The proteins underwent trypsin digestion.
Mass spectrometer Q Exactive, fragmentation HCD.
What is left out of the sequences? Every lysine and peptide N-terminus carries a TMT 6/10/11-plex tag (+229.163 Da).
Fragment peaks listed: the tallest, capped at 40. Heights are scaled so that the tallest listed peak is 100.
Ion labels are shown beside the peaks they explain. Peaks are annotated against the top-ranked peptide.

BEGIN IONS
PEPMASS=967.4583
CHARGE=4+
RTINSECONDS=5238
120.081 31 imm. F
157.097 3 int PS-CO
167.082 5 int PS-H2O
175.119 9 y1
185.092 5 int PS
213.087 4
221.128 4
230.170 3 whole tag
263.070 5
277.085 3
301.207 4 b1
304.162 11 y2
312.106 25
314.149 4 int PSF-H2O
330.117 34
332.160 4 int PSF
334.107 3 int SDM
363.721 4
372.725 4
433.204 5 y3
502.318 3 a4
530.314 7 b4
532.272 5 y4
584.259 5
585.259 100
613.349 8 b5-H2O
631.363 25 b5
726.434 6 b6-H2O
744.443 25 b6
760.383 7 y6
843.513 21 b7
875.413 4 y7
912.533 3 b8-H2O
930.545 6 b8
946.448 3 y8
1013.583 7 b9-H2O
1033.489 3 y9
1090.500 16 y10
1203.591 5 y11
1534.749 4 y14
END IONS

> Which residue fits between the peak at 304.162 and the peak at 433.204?
The difference is 129.042, which corresponds to glutamate (E), residue mass 129.043.

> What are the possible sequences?
ATGATLVSTFSDMEGEETFEPSFLGSADEVVEER - 0.85; else other - 0.15

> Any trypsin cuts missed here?
Missed cleavages: none.

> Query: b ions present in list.
b1, b4, b5, b6, b7 and b8.

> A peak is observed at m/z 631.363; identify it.
Peak m/z 631.363 -> b5: the first 5 residues (ATGAT), charge 1+.

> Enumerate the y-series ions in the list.
y1, y2, y3, y4, y6, y7, y8, y9, y10, y11 and y14.